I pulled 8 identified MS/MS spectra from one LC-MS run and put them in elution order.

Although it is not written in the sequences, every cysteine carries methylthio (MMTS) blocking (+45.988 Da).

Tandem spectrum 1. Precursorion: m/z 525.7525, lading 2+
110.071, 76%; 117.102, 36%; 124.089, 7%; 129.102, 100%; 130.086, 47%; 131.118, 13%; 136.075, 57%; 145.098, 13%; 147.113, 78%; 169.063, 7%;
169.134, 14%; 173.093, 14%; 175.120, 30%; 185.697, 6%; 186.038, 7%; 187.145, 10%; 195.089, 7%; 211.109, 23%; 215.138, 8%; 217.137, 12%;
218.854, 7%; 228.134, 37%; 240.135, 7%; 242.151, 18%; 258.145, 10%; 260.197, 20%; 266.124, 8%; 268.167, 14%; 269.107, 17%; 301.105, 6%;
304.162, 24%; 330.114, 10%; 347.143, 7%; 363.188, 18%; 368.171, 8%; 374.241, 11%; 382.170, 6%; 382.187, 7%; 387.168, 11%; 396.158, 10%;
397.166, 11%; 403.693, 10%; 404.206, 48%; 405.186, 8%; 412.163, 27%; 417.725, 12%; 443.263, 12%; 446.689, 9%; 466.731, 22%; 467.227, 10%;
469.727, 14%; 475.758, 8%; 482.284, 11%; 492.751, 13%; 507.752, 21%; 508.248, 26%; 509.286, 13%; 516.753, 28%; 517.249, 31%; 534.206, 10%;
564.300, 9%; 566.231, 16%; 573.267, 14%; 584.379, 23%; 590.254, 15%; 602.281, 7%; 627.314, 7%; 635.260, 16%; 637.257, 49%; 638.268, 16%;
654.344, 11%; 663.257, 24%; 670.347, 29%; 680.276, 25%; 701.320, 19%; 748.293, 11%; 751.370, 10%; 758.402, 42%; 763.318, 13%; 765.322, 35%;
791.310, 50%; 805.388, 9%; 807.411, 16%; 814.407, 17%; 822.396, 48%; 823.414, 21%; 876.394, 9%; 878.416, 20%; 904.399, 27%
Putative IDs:
#1 ATLQAM(+15.99)DER - 90%
Error: +8.8 ppm | Precursor neutral mass: 1049.490 Da | Residues the ladder does not order: A1-T2, M6-D7
Annotated peaks: 637.257 = y5 | 765.322 = y6 | 175.120 = y1 | 516.753 = p-H2O++ | 304.162 = y2 | 878.416 = y7 | 814.407 = y7-CH4SO | 566.231 = y4 | 573.267 = y5-CH4SO | 173.093 = b2 | 268.167 = b3-H2O | 145.098 = a2 | 748.293 = y6-NH3 | 876.394 = b8

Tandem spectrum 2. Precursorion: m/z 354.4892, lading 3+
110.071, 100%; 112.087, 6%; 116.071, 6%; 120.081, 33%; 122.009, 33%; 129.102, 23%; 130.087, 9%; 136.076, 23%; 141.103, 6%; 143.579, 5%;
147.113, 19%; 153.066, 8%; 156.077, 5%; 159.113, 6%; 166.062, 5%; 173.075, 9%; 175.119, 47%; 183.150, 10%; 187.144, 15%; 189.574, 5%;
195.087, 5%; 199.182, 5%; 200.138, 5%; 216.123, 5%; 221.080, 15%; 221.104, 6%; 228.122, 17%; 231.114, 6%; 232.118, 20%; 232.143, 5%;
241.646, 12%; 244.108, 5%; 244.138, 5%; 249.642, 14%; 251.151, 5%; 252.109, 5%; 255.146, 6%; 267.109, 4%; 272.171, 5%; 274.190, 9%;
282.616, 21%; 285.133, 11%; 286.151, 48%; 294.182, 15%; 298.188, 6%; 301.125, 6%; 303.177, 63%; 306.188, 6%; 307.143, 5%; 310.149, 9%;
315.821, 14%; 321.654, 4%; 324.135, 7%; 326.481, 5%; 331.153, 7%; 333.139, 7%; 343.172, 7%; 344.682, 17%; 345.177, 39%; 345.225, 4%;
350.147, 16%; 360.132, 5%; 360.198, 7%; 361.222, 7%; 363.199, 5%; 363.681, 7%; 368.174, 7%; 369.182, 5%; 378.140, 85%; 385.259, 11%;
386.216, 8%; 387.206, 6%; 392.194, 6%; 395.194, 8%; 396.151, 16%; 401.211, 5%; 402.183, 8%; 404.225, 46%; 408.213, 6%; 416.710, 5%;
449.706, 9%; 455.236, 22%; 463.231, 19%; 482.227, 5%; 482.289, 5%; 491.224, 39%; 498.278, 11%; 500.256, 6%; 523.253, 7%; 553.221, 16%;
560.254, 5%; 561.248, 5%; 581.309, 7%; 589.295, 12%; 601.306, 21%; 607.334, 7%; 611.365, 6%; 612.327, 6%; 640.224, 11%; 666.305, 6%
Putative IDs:
#1 EEHLCTQR - 99%
Error: +2.6 ppm | Precursor neutral mass: 1060.446 Da | Residues the ladder does not order: none
Annotated peaks: 110.071 = immonium H | 378.140 = b3-H2O | 303.177 = y2 | 286.151 = y2-NH3 | 175.119 = y1 | 404.225 = y3 | 491.224 = b4-H2O | 396.151 = b3 | 553.221 = y4 | 640.224 = b5-H2O | 386.216 = y3-H2O | 402.183 = y6++ | 666.305 = y5 | 112.087 = immonium R-NH3 | 143.579 = y2-NH3++ | 189.574 = b3-H2O++

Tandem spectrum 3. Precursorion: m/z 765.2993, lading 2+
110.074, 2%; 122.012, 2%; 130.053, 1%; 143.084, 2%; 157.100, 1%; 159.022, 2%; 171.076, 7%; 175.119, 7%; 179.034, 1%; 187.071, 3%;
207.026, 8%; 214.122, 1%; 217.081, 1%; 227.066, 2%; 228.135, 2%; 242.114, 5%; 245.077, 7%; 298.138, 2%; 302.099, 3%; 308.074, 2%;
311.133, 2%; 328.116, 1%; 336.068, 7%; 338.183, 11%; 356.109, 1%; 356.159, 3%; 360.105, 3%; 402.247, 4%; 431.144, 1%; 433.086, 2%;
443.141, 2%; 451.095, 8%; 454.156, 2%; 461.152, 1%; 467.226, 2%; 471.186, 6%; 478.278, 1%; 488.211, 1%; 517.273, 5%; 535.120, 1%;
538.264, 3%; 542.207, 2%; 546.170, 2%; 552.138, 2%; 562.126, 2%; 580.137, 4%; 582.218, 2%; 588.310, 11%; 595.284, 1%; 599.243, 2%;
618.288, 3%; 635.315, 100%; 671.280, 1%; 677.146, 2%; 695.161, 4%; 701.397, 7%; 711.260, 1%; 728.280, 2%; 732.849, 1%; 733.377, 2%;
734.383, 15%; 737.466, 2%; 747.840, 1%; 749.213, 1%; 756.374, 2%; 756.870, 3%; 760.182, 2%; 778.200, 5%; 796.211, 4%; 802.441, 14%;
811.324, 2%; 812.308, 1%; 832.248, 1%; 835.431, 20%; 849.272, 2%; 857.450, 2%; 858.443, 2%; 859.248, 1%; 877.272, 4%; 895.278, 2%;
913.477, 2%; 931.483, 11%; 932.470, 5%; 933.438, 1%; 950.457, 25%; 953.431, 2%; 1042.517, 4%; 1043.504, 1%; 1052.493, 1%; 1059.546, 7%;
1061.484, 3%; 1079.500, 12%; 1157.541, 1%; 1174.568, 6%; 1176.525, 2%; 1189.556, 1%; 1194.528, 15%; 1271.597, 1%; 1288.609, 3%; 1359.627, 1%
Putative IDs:
#1 CGEDEDTVPAEYR - 99%
Error: +2.0 ppm | Precursor neutral mass: 1528.584 Da | Residues the ladder does not order: C1-G2
Annotated peaks: 635.315 = y5 | 950.457 = y8 | 835.431 = y7 | 1194.528 = y10 | 734.383 = y6 | 1079.500 = y9 | 338.183 = y2 | 451.095 = b4 | 207.026 = b2 | 245.077 = ED internal | 336.068 = b3 | 175.119 = y1 | 778.200 = b7-H2O | 580.137 = b5 | 796.211 = b7 | 877.272 = b8-H2O | 695.161 = b6 | 618.288 = y5-NH3 | 538.264 = y4 | 302.099 = GED internal | 187.071 = GE internal | 1061.484 = y9-H2O | 360.105 = DED internal | 433.086 = b4-H2O | 562.126 = b5-H2O | 467.226 = y3 | 298.138 = PAE internal | 227.066 = ED-H2O internal | 1176.525 = y10-H2O | 308.074 = a3 | 895.278 = b8 | 217.081 = DT internal | 431.144 = GEDE internal | 933.438 = y8-NH3 | 461.152 = DEDT internal

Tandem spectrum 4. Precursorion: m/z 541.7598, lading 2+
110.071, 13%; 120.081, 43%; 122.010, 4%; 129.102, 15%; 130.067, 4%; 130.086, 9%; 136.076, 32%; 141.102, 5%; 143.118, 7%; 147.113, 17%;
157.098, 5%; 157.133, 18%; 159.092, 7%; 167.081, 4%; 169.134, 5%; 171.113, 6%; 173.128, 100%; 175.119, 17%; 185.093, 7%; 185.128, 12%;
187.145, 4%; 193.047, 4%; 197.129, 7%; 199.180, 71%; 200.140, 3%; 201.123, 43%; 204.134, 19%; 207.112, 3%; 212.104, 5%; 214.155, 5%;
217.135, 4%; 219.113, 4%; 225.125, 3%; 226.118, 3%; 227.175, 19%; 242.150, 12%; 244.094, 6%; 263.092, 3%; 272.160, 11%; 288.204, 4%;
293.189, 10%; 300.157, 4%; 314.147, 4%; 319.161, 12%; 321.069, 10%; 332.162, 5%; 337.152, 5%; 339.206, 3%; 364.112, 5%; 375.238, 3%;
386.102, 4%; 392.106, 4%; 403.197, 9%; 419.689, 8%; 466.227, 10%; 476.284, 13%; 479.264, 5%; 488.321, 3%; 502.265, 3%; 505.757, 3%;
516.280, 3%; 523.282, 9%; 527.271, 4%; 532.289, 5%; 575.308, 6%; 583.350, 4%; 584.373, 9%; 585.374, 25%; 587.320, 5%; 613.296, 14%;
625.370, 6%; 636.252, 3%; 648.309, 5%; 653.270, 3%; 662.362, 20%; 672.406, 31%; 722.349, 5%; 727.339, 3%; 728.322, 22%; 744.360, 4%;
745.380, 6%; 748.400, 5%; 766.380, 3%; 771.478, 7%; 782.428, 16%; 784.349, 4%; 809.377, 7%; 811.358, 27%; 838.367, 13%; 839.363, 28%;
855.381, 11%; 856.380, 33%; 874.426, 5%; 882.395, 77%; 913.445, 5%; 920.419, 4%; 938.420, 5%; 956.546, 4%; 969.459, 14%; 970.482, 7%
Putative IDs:
#1 SIACWTLSR - 99%
Error: +0.2 ppm | Precursor neutral mass: 1081.505 Da | Residues the ladder does not order: S1-I2, L7-S8
Annotated peaks: 173.128 = a2 | 882.395 = y7 | 201.123 = b2 | 811.358 = y6 | 662.362 = y5 | 175.119 = y1 | 476.284 = y4 | 272.160 = b3 | 159.092 = immonium W | 375.238 = y3
Another precursor seems to contribute: LCNPPVNAVSPTVIR (3+), giving 288.204 = y2 | 488.321 = y4 | 585.374 = y5 | 672.406 = y6 | 784.349 = b7 | 855.381 = b8 | 956.546 = y9

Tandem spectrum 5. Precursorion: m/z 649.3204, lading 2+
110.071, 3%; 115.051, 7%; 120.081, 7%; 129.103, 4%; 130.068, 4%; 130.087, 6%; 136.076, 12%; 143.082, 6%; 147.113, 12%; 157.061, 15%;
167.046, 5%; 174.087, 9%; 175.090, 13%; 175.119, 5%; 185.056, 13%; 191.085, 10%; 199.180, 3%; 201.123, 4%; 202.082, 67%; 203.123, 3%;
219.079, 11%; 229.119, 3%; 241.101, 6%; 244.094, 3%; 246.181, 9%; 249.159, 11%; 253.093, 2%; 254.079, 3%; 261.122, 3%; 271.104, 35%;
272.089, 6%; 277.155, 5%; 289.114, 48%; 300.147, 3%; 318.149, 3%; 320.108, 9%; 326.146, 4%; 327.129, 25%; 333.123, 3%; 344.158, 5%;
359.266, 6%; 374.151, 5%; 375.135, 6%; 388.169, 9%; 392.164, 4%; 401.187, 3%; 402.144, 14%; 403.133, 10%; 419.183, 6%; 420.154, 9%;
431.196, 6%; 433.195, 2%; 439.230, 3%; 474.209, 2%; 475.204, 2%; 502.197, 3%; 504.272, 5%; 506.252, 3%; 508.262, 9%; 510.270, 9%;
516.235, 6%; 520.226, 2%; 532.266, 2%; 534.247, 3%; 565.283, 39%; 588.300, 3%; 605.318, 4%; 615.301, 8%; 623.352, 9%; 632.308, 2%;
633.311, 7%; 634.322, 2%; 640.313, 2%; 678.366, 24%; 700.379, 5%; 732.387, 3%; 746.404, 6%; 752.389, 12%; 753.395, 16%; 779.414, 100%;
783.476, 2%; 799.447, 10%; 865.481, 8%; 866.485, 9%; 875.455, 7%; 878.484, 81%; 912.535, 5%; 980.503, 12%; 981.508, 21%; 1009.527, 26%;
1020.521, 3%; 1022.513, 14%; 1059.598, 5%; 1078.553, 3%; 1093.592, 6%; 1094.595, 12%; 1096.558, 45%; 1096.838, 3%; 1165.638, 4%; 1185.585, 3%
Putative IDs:
#1 SNSMVTLGCLVK - 99%
Error: +1.7 ppm | Precursor neutral mass: 1296.626 Da | Residues the ladder does not order: S1-N2
Annotated peaks: 779.414 = y7 | 878.484 = y8 | 202.082 = b2 | 289.114 = b3 | 1096.558 = y10 | 565.283 = y5 | 271.104 = b3-H2O | 1009.527 = y9 | 678.366 = y6 | 402.144 = b4-H2O | 185.056 = b2-NH3 | 147.113 = y1 | 219.079 = SM internal | 191.085 = SM-CO internal | 174.087 = a2 | 420.154 = b4 | 320.108 = LGC internal | 246.181 = y2 | 508.262 = y4 | 130.087 = y1-NH3 | 272.089 = b3-NH3 | 359.266 = y3 | 129.103 = y1-H2O | 201.123 = VT internal | 261.122 = a3 | 502.197 = b5-NH3 | 318.149 = SMV internal | 1078.553 = y10-H2O | 333.123 = NSM internal | 640.313 = p-H2O++ | 433.195 = LGCL internal
Another precursor seems to contribute: MALDIEIATYR (2+), giving 175.119 = y1 | 431.196 = b4 | 439.230 = y3 | 510.270 = y4 | 623.352 = y5 | 752.389 = y6 | 865.481 = y7 | 980.503 = y8 | 1093.592 = y9

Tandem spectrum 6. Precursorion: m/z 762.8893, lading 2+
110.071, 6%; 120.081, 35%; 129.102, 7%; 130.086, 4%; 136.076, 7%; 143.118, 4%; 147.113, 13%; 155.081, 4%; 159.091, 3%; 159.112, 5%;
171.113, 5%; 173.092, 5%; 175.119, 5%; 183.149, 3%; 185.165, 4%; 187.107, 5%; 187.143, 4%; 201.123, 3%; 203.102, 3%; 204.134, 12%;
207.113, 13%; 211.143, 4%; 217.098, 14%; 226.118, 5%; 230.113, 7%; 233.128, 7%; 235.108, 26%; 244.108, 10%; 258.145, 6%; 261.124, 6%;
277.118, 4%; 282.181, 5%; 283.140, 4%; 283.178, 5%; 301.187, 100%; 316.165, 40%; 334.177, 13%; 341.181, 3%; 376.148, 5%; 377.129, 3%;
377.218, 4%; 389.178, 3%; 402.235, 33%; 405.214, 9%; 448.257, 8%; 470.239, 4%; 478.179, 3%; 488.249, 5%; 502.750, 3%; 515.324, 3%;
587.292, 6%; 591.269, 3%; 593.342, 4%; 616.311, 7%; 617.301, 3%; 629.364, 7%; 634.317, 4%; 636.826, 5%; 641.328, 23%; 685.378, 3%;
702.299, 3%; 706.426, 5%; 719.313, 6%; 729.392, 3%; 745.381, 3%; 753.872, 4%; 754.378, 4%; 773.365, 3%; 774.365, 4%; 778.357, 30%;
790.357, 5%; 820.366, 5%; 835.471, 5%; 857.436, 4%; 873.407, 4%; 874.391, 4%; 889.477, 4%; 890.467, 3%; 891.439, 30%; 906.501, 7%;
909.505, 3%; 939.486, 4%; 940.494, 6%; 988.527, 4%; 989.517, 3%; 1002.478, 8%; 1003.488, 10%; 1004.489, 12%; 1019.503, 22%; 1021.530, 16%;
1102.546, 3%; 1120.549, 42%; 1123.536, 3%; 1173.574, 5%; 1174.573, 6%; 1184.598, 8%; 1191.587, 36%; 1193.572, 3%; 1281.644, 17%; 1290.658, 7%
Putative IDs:
#1 FSVATQICNITPGK - 90%
Error: +10.8 ppm | Precursor neutral mass: 1523.764 Da | Residues the ladder does not order: F1-S2
Annotated peaks: 301.187 = y3 | 1120.549 = y10 | 316.165 = b3-H2O | 1191.587 = y11 | 120.081 = immonium F | 402.235 = y4 | 891.439 = y8 | 778.357 = y7 | 235.108 = b2 | 1019.503 = y9 | 217.098 = b2-H2O | 334.177 = b3 | 147.113 = y1 | 207.113 = a2 | 204.134 = y2 | 1003.488 = y9-NH3 M+1 | 405.214 = b4 | 1002.478 = y9-NH3 | 616.311 = b6-H2O | 1290.658 = y12 | 230.113 = TQ internal | 129.102 = y1-H2O | 629.364 = y6 | 258.145 = SVA internal | 587.292 = y11-H2O++ | 1174.573 = y11-H2O M+1 | 171.113 = VA internal | 187.107 = y2-NH3 | 488.249 = b5-H2O | 283.178 = y3-H2O | 1173.574 = y11-H2O | 636.826 = y12-H2O++ | 173.092 = AT internal | 754.378 = p-H2O++ M+1 | 143.118 = VA-CO internal | 753.872 = p-H2O++ | 377.218 = a4 | 634.317 = b6 | 130.086 = y1-NH3 | 155.081 = PG internal | 515.324 = y5 | 478.179 = CNIT internal | 1123.536 = b10 | 377.129 = ICN internal | 729.392 = b7-H2O | 1102.546 = y10-H2O

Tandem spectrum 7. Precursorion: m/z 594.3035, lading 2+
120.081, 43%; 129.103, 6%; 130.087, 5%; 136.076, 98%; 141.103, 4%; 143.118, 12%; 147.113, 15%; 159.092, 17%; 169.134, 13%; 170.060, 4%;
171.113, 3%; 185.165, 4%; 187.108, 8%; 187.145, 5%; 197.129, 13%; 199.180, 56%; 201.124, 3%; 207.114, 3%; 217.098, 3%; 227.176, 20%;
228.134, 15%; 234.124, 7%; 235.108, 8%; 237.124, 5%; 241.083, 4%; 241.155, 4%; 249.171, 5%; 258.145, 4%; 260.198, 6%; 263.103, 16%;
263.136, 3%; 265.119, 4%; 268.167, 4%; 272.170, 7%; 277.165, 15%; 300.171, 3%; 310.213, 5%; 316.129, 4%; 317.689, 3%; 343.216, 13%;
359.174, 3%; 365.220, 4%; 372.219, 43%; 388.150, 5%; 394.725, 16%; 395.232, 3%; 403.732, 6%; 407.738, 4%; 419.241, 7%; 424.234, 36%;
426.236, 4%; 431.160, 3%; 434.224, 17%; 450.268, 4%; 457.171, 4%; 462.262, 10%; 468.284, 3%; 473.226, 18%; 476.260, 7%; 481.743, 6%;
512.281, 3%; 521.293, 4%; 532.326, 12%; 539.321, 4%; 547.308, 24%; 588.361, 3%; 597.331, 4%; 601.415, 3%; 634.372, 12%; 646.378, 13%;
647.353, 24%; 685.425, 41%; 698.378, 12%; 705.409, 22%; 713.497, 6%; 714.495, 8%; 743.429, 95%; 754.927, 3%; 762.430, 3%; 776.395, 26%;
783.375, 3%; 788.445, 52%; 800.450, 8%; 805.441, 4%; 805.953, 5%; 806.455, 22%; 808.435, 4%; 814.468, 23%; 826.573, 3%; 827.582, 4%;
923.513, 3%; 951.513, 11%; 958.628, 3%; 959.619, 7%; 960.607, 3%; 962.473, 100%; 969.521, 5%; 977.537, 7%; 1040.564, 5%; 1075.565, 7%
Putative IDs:
#1 (-17.03)-QEFDPTNLIK - 90%
Error: +4.6 ppm | Precursor neutral mass: 1186.592 Da | Residues the ladder does not order: Q1-E2, P5-L8
Annotated peaks: 120.081 = immonium F | 685.425 = y6 | 147.113 = y1 | 343.216 = y6++ | 800.450 = y7 | 260.198 = y2 | 129.103 = y1-H2O | 130.087 = y1-NH3 | 388.150 = b3 | 241.083 = b2
Another precursor seems to contribute: IIWEDIFPR (2+), giving 227.176 = b2 | 272.170 = y2 | 419.241 = y3 | 532.326 = y4 | 647.353 = y5 | 776.395 = y6 | 962.473 = y7 | 1075.565 = y8

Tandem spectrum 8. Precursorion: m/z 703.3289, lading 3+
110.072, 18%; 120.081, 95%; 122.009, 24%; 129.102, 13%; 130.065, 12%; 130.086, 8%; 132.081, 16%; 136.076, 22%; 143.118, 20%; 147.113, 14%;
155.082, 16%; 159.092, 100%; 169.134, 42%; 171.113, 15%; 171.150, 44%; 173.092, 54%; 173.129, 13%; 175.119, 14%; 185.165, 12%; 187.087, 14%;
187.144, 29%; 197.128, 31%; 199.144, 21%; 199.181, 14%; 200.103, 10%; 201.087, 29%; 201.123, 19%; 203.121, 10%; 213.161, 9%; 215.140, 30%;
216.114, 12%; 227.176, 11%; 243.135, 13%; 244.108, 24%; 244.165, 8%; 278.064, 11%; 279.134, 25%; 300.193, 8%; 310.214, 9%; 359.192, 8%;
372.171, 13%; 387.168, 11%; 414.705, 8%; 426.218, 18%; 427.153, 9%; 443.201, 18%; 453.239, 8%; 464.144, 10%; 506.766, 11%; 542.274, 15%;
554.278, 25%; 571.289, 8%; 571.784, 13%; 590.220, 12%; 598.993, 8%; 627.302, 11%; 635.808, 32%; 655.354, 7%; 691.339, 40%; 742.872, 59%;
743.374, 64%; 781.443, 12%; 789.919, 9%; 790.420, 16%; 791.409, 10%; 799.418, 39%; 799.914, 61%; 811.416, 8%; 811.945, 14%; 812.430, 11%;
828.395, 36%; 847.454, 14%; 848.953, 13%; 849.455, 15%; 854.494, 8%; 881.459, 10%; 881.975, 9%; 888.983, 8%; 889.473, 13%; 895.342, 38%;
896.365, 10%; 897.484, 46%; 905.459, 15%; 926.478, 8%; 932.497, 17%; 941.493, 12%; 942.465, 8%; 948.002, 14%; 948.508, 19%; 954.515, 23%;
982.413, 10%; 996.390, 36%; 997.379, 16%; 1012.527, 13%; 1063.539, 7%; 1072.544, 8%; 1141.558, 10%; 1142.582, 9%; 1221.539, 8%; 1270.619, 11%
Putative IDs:
#1 GWQAVIETNLTGTFYMCK - 99%
Error: +3.4 ppm | Precursor neutral mass: 2106.965 Da | Residues the ladder does not order: G1-W2, E7-L10, T13-F14, M16-C17
Annotated peaks: 159.092 = immonium W | 120.081 = immonium F | 895.342 = y7 | 996.390 = y8 | 244.108 = b2 | 136.076 = immonium Y | 443.201 = b4 | 542.274 = b5 | 147.113 = y1 | 129.102 = y1-H2O | 372.171 = b3 | 216.114 = a2 | 590.220 = y4 | 1270.619 = b12 | 427.153 = y3 | 130.086 = y1-NH3 | 655.354 = b6

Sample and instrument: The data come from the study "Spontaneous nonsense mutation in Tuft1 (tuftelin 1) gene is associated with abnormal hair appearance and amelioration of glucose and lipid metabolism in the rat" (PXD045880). organism=Rattus norvegicus. Experimental condition: strain: BXH6 recombinant inbred; material: liver; genotype: Tuft1 nonsense mutant. Cleavage enzyme: trypsin. The peptide ions were fragmented by HCD; the mass spectrometer was Orbitrap Exploris 480.